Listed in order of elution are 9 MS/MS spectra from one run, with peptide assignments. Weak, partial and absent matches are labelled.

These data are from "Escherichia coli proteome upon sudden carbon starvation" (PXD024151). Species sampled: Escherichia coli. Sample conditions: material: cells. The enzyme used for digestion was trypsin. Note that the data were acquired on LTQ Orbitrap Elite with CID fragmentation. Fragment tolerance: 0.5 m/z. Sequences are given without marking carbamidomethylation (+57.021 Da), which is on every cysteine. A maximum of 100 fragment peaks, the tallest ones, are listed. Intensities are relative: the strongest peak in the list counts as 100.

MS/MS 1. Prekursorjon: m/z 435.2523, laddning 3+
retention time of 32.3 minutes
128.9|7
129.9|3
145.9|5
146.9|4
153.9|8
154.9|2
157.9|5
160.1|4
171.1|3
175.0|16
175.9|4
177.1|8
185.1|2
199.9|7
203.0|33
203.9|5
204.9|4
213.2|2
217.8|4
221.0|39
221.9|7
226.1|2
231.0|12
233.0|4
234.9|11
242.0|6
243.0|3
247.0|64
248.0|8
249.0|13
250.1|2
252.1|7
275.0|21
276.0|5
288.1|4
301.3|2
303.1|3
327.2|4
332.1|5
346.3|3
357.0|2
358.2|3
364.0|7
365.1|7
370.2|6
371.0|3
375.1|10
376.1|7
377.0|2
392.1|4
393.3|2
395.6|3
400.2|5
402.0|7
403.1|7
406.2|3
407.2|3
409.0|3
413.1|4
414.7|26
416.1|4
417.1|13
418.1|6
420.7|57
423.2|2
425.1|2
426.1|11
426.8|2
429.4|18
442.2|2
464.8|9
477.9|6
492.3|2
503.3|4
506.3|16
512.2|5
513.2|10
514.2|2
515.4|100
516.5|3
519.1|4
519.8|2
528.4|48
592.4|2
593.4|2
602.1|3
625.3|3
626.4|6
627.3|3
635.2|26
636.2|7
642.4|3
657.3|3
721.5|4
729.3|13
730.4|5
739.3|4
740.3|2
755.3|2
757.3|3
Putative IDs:
1. (+26.02)-TFTAKPETVKR	low, 45%
2. another sequence or form	low, 55%
Measured neutral mass: 1302.735 Da
Peak labels: {"y1": 175.0, "y2": 303.1, "y4": 503.3, "y6": 729.3, "y8++": 464.8, "y9++": 515.4, "b2": 275.0, "y9-H2O++": 506.3, "a2": 247.0, "y6 isotope": 730.4}

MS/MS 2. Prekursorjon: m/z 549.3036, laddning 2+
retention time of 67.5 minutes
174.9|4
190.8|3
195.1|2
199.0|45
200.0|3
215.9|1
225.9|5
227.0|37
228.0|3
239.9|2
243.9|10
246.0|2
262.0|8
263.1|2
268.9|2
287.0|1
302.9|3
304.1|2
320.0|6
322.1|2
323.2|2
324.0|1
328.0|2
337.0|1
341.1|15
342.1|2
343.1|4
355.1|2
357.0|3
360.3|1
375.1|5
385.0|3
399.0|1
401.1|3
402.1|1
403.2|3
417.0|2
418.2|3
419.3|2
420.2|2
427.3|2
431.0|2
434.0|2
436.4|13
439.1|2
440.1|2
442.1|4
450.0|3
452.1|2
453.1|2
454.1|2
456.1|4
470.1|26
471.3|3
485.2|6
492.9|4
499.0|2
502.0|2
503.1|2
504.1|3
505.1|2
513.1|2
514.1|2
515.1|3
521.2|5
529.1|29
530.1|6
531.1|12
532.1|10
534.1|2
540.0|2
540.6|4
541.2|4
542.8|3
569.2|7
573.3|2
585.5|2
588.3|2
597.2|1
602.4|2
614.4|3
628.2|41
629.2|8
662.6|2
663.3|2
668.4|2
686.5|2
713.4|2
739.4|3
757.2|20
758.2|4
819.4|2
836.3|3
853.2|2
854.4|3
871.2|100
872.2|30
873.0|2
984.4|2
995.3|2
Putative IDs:
1. IINEVN(-17.03)GISR	moderate, 70%
2. another sequence or form	very low, 30%
Measured neutral mass: 1096.593 Da
Peak labels: {"y1": 174.9, "y2": 262.0, "y3": 375.1, "y5": 529.1, "y6": 628.2, "y7": 757.2, "y8": 871.2, "y8++": 436.4, "y9": 984.4, "b2": 227.0, "b3": 341.1, "b4": 470.1, "b5": 569.2, "b8": 836.3, "y2-H2O": 243.9, "y8-H2O": 853.2, "b4-H2O": 452.1, "a2": 199.0, "a4": 442.1, "b4 isotope": 471.3, "y5 isotope": 530.1, "y6 isotope": 629.2, "y7 isotope": 758.2, "y8 isotope": 872.2}

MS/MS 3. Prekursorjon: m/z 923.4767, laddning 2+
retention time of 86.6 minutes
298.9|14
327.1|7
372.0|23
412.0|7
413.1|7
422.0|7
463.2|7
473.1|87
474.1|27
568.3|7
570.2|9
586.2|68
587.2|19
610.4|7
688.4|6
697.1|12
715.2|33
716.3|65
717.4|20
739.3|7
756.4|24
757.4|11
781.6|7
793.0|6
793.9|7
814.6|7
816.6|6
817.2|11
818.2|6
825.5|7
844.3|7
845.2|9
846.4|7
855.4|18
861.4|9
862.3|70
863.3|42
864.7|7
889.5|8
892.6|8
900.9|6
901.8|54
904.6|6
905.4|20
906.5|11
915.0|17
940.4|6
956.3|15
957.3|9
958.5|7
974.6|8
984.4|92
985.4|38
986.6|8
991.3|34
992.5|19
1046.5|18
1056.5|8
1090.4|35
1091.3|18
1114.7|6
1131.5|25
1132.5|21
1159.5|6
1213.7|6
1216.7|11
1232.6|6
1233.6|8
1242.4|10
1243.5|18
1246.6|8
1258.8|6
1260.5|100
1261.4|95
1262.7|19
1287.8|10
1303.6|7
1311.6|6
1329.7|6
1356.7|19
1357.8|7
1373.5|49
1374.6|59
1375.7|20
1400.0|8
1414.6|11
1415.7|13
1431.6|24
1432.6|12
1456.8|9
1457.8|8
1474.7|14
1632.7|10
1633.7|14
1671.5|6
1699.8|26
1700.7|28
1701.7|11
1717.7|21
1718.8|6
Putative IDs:
1. TLAEGQRVEFEITN(-17.03)GAK	moderate, 70%
2. another sequence or form	very low, 30%
Measured neutral mass: 1844.939 Da
Peak labels: {"y4": 372.0, "y5": 473.1, "y6": 586.2, "y7": 715.2, "y8": 862.3, "y9": 991.3, "y10": 1090.4, "y11": 1246.6, "y12": 1374.6, "y13": 1431.6, "y13++": 716.3, "b7": 756.4, "b8": 855.4, "b9": 984.4, "b10": 1131.5, "b11": 1260.5, "b12": 1373.5, "b13": 1474.7, "b16": 1699.8, "y6-H2O": 568.3, "y8-H2O": 844.3, "y8-NH3": 845.2, "y13-NH3": 1414.6, "b7-NH3": 739.3, "b11-H2O": 1242.4, "b11-NH3": 1243.5, "a9": 956.3, "y5 isotope": 474.1, "y6 isotope": 587.2, "b7 isotope": 757.4, "y8 isotope": 863.3, "b9 isotope": 985.4, "y10 isotope": 1091.3, "b10 isotope": 1132.5, "b11 isotope": 1261.4, "y12 isotope": 1375.7, "y13 isotope": 1432.6, "b16 isotope": 1700.7}

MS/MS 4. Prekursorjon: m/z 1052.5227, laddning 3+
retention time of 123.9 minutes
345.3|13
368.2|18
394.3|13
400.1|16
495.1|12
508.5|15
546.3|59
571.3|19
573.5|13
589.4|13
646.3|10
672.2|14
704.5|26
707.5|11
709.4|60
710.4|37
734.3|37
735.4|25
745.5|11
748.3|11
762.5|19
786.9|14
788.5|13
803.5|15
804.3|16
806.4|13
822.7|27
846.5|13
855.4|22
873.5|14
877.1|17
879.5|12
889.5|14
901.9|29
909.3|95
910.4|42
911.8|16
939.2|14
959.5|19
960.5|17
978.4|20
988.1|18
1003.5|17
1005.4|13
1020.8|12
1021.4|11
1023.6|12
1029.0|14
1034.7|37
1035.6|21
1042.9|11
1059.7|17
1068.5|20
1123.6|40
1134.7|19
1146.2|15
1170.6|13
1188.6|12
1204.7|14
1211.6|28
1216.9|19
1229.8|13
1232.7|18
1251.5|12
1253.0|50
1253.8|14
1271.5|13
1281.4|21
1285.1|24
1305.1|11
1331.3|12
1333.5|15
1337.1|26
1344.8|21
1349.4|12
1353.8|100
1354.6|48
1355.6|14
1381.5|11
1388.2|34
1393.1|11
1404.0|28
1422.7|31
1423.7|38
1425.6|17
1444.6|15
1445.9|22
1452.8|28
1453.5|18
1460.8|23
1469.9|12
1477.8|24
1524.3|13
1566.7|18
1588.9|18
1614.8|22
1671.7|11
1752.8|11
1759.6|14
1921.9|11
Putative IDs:
1. VDVEKYPGAVSEEGQNVTETISLYSNPTK isolated at M+1	very low, 30%
2. VDVEKYPGAVSEEGQN(+0.98)VTETISLYSNPTK	very low, 25%
3. VDVEKYPGAVSEEGQ(+0.98)NVTETISLYSNPTK	very low, 20%
4. VDVEKYPGAVSEEGQNVTETISLYSN(+0.98)PTK	very low, 15%
5. another sequence or form	very low, 10%
Organism: Escherichia coli
Measured neutral mass: 3154.546 Da (M+1 peak)
Peak labels (top candidate): {"y3": 345.3, "y5": 546.3, "y6": 709.4, "y7": 822.7, "y8": 909.3, "y11": 1253.0, "y12": 1353.8, "y13": 1452.8, "y14": 1566.7, "b5": 571.3, "b6": 734.3, "b9": 959.5, "b11++": 573.5, "b14": 1460.8, "b15": 1588.9, "b17++": 901.9, "b24++": 1305.1, "y18++ or y9-NH3": 1005.4, "y10 or b21++": 1123.6, "y8 isotope": 910.4, "y11 isotope": 1253.8, "y12 isotope": 1354.6}

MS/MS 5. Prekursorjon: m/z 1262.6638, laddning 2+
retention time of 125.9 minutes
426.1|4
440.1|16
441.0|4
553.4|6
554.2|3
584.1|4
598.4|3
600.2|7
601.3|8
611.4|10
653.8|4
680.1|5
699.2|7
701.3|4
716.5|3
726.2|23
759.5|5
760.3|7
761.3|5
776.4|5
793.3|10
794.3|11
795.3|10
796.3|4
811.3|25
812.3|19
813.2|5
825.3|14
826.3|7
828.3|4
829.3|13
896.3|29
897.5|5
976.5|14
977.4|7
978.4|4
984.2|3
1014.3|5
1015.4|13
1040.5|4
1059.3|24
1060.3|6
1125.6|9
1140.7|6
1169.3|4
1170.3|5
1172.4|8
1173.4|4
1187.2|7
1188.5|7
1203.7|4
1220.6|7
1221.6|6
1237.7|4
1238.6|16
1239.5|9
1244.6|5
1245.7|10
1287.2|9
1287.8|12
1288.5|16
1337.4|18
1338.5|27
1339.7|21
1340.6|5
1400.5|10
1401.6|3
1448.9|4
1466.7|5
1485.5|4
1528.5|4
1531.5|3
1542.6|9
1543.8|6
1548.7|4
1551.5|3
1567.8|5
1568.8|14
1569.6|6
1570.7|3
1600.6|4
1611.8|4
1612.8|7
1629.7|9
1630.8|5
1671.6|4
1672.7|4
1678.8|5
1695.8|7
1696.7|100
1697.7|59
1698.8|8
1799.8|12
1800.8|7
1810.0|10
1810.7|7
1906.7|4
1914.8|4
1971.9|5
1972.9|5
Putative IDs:
1. SLDEAQ(+0.98)AIKNTDIAEELELPPVK	moderate, 75%
2. SLDEAQAIKN(+0.98)TDIAEELELPPVK	very low, 10%
Same sequence; the site is what is uncertain.
Organism: Escherichia coli
Measured neutral mass: 2523.313 Da
Peak labels (top candidate): {"y4": 440.1, "y5": 553.4, "y11": 1237.7, "y14": 1567.8, "y15": 1695.8, "y19++": 1040.5, "b8": 829.3, "b11": 1172.4, "b13": 1400.5, "b15": 1600.6, "b18": 1971.9, "y11-NH3": 1220.6, "y15-NH3": 1678.8, "b7-NH3": 699.2, "b8-H2O": 811.3, "y4 isotope": 441.0, "b11 isotope": 1173.4, "y11-NH3 isotope": 1221.6, "b13 isotope": 1401.6, "b18 isotope": 1972.9}

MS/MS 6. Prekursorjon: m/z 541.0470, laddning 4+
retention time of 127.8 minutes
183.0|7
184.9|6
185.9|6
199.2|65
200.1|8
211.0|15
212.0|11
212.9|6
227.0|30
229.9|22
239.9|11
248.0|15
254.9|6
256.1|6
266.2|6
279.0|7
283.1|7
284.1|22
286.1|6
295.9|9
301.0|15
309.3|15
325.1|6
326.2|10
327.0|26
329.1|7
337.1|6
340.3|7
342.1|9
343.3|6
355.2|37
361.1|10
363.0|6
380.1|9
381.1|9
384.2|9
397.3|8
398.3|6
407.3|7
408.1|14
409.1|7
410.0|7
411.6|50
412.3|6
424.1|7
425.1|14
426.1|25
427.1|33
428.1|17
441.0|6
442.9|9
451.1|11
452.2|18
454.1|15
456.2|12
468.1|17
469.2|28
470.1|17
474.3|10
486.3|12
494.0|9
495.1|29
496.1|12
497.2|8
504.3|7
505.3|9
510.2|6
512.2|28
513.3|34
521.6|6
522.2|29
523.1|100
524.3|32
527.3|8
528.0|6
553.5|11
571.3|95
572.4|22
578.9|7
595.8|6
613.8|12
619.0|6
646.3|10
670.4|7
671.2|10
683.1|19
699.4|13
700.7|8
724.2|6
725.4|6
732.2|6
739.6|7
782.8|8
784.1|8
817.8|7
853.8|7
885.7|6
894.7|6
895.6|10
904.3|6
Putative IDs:
1. LLDNAAADLAAISGQKPLITK plus a calcium ion in place of two protons (+37.947 Da), site not determined	high, 90%
Organism: Escherichia coli
Measured neutral mass: 2160.159 Da
Peak labels: {"y2": 248.0, "y3": 361.1, "y4": 474.3, "y5": 571.3, "y6": 699.4, "y12++": 613.8, "y13++": 670.4, "y15++": 782.8, "b2": 227.0, "b3": 342.1, "b4": 456.2, "b5": 527.3, "a2": 199.2, "y5 isotope": 572.4}

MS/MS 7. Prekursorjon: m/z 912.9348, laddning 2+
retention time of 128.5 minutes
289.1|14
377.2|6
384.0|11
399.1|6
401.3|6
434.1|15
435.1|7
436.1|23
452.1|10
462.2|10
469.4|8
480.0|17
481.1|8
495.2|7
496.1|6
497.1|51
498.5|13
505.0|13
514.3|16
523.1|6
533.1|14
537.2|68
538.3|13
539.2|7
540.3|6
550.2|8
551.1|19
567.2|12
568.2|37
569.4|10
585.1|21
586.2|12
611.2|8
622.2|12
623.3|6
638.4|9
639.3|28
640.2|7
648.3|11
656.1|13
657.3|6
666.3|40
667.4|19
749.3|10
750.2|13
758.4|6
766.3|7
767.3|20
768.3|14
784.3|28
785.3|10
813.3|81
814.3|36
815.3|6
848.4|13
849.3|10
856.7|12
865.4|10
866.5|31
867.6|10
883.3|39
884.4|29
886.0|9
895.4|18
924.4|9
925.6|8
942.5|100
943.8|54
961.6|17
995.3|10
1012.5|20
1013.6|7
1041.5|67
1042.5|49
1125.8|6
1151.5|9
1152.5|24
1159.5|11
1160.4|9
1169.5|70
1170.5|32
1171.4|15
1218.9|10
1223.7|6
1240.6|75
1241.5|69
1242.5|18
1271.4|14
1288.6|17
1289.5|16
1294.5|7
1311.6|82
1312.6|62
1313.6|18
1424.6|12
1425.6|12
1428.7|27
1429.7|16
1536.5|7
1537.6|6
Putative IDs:
1. N(+0.98)GNNLAAQVEFETFNR	moderate, 70%
2. NGN(+0.98)NLAAQVEFETFNR	very low, 15%
3. NGNN(+0.98)LAAQVEFETFNR	very low, 10%
Same sequence; the site is what is uncertain.
Organism: Escherichia coli
Measured neutral mass: 1823.855 Da
Peak labels (top candidate): {"y2": 289.1, "y3": 436.1, "y4": 537.2, "y5": 666.3, "y6": 813.3, "y7": 942.5, "y8": 1041.5, "y9": 1169.5, "y10": 1240.6, "y11": 1311.6, "y12": 1424.6, "b5": 514.3, "b6": 585.1, "b7": 656.1, "b8": 784.3, "b9": 883.3, "b10": 1012.5, "b11": 1159.5, "b12": 1288.6, "b14": 1536.5, "y5-H2O": 648.3, "y9-H2O": 1151.5, "y9-NH3": 1152.5, "y11-NH3": 1294.5, "b4-NH3": 384.0, "b5-NH3": 497.1, "b6-H2O": 567.2, "b6-NH3": 568.2, "b7-NH3": 639.3, "b8-H2O": 766.3, "b8-NH3": 767.3, "b9-H2O": 865.4, "b10-NH3": 995.3, "b12-NH3": 1271.4, "y4 isotope": 538.3, "b6-NH3 isotope": 569.4, "b7-NH3 isotope": 640.2, "b7 isotope": 657.3, "y5 isotope": 667.4, "b8 isotope": 785.3, "y6 isotope": 814.3, "b9 isotope": 884.4, "b10 isotope": 1013.6, "y8 isotope": 1042.5, "b11 isotope": 1160.4, "y9 isotope": 1170.5, "y10 isotope": 1241.5, "b12 isotope": 1289.5, "y11 isotope": 1312.6, "y12 isotope": 1425.6, "b14 isotope": 1537.6}

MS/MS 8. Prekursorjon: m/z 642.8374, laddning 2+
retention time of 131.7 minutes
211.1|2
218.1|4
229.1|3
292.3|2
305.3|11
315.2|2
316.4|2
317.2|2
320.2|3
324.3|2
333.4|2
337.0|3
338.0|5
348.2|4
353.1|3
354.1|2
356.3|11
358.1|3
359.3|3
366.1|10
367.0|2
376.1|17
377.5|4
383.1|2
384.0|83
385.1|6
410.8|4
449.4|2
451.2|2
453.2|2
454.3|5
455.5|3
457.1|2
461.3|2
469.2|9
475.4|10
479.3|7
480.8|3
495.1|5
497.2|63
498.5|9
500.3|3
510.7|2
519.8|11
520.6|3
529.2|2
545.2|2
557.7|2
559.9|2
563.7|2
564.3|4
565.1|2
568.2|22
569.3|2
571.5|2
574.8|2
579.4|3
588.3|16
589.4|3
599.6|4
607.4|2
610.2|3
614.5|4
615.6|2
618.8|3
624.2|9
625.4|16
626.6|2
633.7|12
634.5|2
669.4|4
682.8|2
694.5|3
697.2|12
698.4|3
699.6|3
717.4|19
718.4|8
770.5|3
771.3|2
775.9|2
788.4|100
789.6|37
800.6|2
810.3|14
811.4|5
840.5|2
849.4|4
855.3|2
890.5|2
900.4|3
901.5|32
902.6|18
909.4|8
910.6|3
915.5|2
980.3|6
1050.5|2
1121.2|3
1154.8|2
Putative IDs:
1. (+27.99)-MSHLAELVASAK	high, 90%
PTMs: formylation on the N-terminus
Share of listed intensity explained: 72%
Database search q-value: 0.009
Organism: Escherichia coli
Measured neutral mass: 1283.660 Da
Peak labels: {"y2": 218.1, "y3": 305.3, "y4": 376.1, "y5": 475.4, "y6": 588.3, "y7": 717.4, "y8": 788.4, "y9": 901.5, "y9++": 451.2, "y10++": 519.8, "b3": 384.0, "b4": 497.2, "b5": 568.2, "b6": 697.2, "b7": 810.3, "b8": 909.4, "b9": 980.3, "y4-H2O": 358.1, "b2-H2O": 229.1, "b3-H2O": 366.1, "a4": 469.2, "precursor-H2O++": 633.7, "b3-H2O isotope": 367.0, "b3 isotope": 385.1, "b5 isotope": 569.3, "y6 isotope": 589.4, "b6 isotope": 698.4, "y7 isotope": 718.4, "y8 isotope": 789.6, "b7 isotope": 811.4, "y9 isotope": 902.6, "b8 isotope": 910.6}

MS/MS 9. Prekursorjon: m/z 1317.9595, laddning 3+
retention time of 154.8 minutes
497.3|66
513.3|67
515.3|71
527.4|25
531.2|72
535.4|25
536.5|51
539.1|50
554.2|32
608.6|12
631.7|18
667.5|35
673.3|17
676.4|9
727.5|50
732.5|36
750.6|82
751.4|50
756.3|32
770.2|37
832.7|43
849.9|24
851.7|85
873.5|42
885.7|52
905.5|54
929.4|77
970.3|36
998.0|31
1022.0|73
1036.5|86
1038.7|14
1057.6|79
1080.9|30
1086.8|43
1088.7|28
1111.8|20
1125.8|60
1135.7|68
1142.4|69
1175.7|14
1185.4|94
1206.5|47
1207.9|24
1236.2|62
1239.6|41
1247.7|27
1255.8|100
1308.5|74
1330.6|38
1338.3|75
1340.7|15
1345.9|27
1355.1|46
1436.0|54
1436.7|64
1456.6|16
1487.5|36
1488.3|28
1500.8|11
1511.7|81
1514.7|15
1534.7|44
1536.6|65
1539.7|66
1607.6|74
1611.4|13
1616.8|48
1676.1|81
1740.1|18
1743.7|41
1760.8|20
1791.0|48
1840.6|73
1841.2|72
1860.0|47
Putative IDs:
1. ITGGDNDGKYYAVTVANDGTVTMATGATANATVTDANTTK isolated at M+1	very low, 30%
2. ITGGDNDGKYYAVTVANDGTVTMATGATANATVTDAN(+0.98)TTK	very low, 25%
3. ITGGDN(+0.98)DGKYYAVTVANDGTVTMATGATANATVTDANTTK	very low, 10%
4. ITGGDNDGKYYAVTVANDGTVTMATGATAN(+0.98)ATVTDANTTK	very low, 10%
5. another sequence or form	very low, 25%
Measured neutral mass: 3950.857 Da (M+1 peak)
Peak labels (top candidate): {"y7": 750.6, "y11": 1135.7, "y12": 1206.5, "y15": 1436.0, "y20++": 970.3, "y32++": 1611.4, "y37++": 1840.6, "b7": 673.3, "b12": 1255.8, "b17": 1740.1}